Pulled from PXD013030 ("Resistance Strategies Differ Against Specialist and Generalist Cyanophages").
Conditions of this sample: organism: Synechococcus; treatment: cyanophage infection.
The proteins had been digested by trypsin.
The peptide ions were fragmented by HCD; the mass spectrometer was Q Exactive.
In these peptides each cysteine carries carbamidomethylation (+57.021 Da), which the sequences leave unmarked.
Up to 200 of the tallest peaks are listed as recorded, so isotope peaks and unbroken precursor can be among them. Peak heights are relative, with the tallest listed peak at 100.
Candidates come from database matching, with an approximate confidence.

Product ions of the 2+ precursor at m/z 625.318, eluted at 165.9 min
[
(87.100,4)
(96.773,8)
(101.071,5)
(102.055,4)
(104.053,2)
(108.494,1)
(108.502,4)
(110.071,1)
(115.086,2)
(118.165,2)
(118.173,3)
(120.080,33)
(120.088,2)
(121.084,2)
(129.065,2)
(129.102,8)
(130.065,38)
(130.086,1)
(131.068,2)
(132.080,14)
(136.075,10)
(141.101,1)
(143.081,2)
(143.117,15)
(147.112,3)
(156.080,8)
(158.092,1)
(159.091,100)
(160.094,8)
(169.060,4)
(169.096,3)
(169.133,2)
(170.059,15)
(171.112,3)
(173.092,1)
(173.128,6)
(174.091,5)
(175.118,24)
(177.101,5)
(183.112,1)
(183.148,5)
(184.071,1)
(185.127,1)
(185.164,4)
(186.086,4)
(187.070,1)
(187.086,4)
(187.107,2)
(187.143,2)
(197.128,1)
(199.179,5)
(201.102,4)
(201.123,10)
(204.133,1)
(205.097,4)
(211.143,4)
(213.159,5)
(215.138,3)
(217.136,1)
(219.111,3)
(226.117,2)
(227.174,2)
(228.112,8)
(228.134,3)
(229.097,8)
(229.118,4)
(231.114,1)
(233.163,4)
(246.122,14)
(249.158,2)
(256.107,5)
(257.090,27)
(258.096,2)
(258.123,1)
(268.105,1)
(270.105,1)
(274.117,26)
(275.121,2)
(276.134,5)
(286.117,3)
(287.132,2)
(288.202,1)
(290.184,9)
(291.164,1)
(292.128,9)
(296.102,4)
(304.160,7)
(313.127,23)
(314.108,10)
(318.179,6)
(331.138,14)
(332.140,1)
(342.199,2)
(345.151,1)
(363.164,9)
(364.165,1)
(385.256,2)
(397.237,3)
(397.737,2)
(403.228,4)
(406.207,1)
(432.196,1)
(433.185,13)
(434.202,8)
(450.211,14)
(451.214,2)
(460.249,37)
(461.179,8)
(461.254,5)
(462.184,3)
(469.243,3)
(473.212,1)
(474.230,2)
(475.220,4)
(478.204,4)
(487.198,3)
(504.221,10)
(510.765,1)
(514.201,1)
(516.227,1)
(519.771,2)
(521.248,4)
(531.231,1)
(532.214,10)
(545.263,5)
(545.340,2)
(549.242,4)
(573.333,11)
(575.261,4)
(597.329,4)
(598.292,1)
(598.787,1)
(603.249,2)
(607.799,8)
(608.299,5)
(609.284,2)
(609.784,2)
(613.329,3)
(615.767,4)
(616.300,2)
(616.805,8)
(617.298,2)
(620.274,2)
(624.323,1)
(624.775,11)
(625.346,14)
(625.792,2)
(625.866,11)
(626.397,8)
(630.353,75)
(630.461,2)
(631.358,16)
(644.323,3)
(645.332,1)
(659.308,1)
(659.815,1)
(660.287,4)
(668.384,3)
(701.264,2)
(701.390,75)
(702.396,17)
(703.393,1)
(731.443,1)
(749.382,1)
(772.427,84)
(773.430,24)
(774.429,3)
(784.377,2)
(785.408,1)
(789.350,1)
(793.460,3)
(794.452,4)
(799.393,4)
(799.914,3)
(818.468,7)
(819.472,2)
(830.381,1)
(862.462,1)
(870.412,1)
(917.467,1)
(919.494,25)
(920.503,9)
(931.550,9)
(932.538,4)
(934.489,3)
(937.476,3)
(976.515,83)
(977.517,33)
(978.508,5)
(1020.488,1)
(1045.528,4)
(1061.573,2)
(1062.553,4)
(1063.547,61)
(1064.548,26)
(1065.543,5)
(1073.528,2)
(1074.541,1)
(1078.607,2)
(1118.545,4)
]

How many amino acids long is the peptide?
Its length is 12 residues.

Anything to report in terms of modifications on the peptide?
No modification to report.

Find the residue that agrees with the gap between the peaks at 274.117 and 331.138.
Gap: 57.021 | Match: glycine (G) | Residue mass: 57.021

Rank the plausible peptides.
WSGFAAGLGVER
Probability correct: 0.99

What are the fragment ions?
101.07 (int AG-CO), 102.06 (imm(E)), 115.09 (int AA-CO), 120.08 (imm(F)), 121.08 (imm(F) isotope), 129.07 (int AG), 143.08 (int AA), 143.12 (int GL-CO), 158.09 (y1-NH3+), 159.09 (imm(W)), 160.09 (imm(W) isotope), 171.11 (int GL), 175.12 (y1+), 177.10 (int GF-CO), 201.12 (int VE-CO), 205.10 (int GF), 219.11 (int FA), 228.13 (int GLG), 229.12 (int VE), 246.12 (a2+), 256.11 (b2-H2O+), 274.12 (b2+), 275.12 (b2+ isotope), 276.13 (int GFA), 287.13 (y2-NH3+), 292.13 (int SGF), 304.16 (y2+), 313.13 (b3-H2O+), 331.14 (b3+), 332.14 (b3+ isotope), 363.16 (int SGFA), 364.17 (int SGFA isotope), 403.23 (y3+), 450.21 (a4+), 451.21 (a4+ isotope), 460.25 (y4+), 461.25 (y4+ isotope), 478.20 (b4+), 521.25 (a5+), 531.23 (b5-H2O+), 549.24 (b5+), 573.33 (y5+), 613.33 (y6-NH3+), 616.81 (precursor-NH3++), 620.27 (b6+), 630.35 (y6+), 631.36 (y6+ isotope), 701.39 (y7+), 702.40 (y7+ isotope), 703.39 (y7+ 2nd isotope), 772.43 (y8+), 773.43 (y8+ isotope), 774.43 (y8+ 2nd isotope), 919.49 (y9+), 920.50 (y9+ isotope), 976.52 (y10+), 977.52 (y10+ isotope), 1045.53 (y11-H2O+), 1063.55 (y11+), 1064.55 (y11+ isotope), 1065.54 (y11+ 2nd isotope)

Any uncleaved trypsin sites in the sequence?
Zero.

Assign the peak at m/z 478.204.
The peak at m/z 478.204 is b4+: the first 4 residues (WSGF), charge 1+.